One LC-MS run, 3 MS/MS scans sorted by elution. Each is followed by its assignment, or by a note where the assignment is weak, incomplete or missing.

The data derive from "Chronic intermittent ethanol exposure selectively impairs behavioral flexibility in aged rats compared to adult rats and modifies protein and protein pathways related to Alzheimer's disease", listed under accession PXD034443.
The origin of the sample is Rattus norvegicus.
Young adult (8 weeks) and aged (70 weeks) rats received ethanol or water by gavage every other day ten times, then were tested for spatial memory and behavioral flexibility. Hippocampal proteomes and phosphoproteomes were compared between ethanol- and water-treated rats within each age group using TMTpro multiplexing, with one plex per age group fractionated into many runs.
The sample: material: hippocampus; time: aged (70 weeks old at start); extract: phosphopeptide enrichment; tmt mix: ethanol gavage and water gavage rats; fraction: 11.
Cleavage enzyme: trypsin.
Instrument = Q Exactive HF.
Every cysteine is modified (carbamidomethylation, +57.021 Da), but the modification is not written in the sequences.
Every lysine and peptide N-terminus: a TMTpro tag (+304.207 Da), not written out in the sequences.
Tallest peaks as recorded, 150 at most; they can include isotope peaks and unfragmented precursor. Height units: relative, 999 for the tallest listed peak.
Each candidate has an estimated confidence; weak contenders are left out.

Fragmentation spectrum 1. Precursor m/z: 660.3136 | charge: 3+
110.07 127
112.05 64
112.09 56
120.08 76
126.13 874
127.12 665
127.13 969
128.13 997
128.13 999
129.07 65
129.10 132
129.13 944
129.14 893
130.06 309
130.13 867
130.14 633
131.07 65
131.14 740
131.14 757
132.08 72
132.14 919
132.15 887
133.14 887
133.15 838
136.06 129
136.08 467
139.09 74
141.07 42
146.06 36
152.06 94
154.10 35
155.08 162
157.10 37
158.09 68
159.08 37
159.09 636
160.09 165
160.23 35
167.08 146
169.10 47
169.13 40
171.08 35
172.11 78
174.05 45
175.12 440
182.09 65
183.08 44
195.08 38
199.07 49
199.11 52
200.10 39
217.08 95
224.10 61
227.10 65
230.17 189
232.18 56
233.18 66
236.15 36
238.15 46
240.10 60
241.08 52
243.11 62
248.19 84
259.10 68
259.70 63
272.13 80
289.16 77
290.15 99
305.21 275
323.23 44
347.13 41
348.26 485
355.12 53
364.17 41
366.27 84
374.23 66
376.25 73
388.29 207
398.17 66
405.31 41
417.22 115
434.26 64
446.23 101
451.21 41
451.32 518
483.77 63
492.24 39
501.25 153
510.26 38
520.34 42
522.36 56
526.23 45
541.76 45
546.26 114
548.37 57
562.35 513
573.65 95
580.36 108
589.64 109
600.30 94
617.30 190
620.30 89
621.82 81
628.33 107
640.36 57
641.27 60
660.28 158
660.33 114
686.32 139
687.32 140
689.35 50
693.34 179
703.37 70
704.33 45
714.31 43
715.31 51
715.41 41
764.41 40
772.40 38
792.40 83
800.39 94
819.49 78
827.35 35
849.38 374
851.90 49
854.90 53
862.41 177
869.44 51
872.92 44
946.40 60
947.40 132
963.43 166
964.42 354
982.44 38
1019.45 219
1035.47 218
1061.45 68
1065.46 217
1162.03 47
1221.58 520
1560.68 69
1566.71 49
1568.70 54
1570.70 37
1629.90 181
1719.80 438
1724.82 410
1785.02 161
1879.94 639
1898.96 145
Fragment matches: no ion series assigned
Candidate: none found

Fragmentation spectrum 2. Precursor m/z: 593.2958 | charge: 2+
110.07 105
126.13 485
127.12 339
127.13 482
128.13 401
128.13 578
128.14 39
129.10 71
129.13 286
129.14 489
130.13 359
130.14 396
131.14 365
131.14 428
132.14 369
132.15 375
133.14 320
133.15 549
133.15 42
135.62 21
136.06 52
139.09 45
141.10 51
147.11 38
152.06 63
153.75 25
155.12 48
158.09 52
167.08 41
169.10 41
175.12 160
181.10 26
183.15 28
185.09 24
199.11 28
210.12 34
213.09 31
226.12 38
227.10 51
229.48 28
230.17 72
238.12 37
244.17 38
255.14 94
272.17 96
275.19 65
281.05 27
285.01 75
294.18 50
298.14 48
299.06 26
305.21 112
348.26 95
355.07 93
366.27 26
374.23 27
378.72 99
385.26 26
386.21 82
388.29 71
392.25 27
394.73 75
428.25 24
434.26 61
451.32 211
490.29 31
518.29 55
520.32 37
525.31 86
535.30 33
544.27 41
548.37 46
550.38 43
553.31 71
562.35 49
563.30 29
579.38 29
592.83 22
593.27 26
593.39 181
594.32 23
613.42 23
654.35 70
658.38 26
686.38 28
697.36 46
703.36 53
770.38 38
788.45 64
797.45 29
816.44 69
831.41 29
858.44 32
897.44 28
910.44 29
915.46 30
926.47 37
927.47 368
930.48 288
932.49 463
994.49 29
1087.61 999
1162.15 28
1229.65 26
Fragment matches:
126.13	tag reporter
127.12	tag reporter
127.13	tag reporter
128.13	tag reporter
128.13	tag reporter
128.14	tag reporter
129.13	tag reporter
129.14	tag reporter
130.13	tag reporter
130.14	tag reporter
131.14	tag reporter
131.14	tag reporter
132.14	tag reporter
132.15	tag reporter
133.14	tag reporter
133.15	tag reporter
133.15	tag reporter
158.09	y(1)-NH3
175.12	y(1)
255.14	y(2)-NH3
272.17	y(2)
305.21	intact tag
385.26	y(3)
434.26	b(1)
525.31	y(5)-H3PO4
563.30	b(2)
654.35	y(6)-H3PO4
703.36	b(4)-H3PO4
816.44	b(5)-H3PO4
Candidate: EEAS(ph)IPR
Reliability: 0.70

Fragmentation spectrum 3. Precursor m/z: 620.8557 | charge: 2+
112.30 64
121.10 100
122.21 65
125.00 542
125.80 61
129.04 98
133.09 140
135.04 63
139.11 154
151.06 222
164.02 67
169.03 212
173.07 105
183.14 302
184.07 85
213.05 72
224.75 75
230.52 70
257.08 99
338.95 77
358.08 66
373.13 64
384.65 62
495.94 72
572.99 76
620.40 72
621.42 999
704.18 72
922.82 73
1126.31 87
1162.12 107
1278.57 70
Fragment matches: no ion series assigned
Candidate: no reliable match